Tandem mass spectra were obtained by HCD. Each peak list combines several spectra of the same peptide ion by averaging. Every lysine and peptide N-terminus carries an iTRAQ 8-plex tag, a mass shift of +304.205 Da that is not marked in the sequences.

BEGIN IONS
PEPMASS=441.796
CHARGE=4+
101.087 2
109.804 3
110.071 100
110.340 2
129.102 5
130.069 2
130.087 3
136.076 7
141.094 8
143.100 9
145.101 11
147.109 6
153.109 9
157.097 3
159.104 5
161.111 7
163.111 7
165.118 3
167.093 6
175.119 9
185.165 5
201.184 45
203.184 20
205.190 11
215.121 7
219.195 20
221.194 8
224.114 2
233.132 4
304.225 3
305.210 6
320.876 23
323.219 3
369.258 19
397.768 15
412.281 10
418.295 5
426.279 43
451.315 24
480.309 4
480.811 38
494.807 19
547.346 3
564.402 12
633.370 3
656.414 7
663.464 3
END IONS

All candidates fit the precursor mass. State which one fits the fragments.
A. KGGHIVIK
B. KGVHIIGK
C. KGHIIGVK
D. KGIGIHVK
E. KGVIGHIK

The answer is KGGHIVIK, option A. For the b and y ions, the match counts are 8 for A, 3 for B, 3 for C, 3 for D and 4 for E.

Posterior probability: 0.99
Labelled peaks:
451.315 → y1
564.402 → y2
663.464 → y3
305.210 → y5+++
369.258 → b1++
397.768 → b2++
426.279 → b3++
494.807 → b4++
110.071 → Imm-H